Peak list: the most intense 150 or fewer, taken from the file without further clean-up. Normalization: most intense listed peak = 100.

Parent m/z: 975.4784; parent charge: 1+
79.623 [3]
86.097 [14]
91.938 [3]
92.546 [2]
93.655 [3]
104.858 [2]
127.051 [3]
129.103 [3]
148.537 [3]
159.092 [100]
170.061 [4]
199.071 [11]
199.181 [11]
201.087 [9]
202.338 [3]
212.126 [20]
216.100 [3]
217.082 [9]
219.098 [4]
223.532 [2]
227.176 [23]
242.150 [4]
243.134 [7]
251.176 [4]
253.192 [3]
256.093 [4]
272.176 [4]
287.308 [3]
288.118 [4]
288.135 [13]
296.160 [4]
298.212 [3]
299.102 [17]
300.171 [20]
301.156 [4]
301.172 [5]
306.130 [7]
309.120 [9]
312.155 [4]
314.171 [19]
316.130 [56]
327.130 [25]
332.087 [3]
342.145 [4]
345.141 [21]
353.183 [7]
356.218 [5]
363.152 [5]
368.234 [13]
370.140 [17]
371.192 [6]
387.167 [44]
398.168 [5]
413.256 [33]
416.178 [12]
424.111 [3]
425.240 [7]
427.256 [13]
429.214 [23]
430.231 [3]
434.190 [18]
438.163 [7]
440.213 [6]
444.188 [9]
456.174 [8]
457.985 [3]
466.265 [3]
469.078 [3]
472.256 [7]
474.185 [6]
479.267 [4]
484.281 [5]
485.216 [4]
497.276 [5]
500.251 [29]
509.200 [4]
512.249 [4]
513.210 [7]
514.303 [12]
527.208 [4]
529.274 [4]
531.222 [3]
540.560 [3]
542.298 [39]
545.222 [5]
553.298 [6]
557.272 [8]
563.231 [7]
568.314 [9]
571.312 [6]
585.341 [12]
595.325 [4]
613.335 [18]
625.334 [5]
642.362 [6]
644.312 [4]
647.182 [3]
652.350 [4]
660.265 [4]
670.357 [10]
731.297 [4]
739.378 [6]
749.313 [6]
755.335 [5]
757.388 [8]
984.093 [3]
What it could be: {"LLWEAGSEA": "99%"}
Mods: none
Formula: C44H66N10O15
Theoretical neutral mass: 974.4709 Da
Backbone bonds with an ion: 6 of 8
Protein match: Protocadherin beta-5 (PCDHB5, Q9Y5E4)
Location: 22-30
Residues the ladder does not order: E8-A9
Identified fragments:
  86.097 immonium L/I
  159.092 immonium W
  199.181 a2
  201.087 y2-H2O
  216.100 int AGS
  219.098 y2
  227.176 b2
  288.118 y3-H2O
  306.130 y3
  345.141 y4-H2O
  363.152 y4
  387.167 int WEA
  413.256 b3
  416.178 y5-H2O
  429.214 int LWE
  434.190 y5
  444.188 int WEAG
  500.251 int LWEA
  514.303 a4
  542.298 b4
  545.222 y6-H2O
  563.231 y6
  585.341 a5
  595.325 b5-H2O
  613.335 b5
  642.362 a6
  652.350 b6-H2O
  670.357 b6
  731.297 y7-H2O
  739.378 b7-H2O
  749.313 y7
  757.388 b7

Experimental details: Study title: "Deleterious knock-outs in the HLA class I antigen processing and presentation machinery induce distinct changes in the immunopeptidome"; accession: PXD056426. The biological material was derived from Homo sapiens. The sample: strain: HAP1; material: cultured cells; extract: HLA class I immunopeptides (W6/32 immunoprecipitation). Digestion: none; peptides measured without protease treatment. The spectra come from Q Exactive HF, and fragmentation was by HCD.